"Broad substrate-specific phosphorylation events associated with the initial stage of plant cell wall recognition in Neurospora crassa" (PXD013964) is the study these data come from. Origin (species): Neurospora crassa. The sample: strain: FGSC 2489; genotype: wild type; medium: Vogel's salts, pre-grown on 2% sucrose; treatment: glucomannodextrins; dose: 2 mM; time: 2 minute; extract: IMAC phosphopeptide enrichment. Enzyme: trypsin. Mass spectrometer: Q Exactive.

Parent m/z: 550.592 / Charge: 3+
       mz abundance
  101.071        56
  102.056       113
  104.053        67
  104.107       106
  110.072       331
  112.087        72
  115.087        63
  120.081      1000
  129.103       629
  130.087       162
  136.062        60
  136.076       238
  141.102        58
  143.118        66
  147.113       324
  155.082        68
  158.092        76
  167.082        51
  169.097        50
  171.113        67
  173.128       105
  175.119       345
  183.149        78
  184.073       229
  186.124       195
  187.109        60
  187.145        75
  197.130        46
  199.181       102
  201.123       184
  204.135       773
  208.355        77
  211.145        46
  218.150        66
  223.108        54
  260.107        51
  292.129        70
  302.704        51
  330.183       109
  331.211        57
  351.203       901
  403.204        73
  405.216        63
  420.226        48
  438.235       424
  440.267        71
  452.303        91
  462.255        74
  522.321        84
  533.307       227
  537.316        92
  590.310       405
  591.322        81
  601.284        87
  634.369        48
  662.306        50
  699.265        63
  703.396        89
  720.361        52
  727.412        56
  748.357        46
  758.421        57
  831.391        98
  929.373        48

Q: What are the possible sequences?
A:
1. RFS[Phospho]NGGFTLGAMVGR (confidence 99%)

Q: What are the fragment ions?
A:
imm(F) 120.081
y6 590.310
y1 175.119
y7 703.396
b6-H3PO4 601.284
y1-NH3 158.092
y4 462.255
imm(R-NH3) 112.087
imm(M) 104.053
b6 699.265
y3 331.211
int GAM 260.107
b8-H2O 929.373
b7-H3PO4 748.357

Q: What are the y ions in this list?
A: y1, y3, y4, y6 and y7.

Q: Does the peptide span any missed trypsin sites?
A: Missed cleavage count: 1; located after R1.

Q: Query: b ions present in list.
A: b6.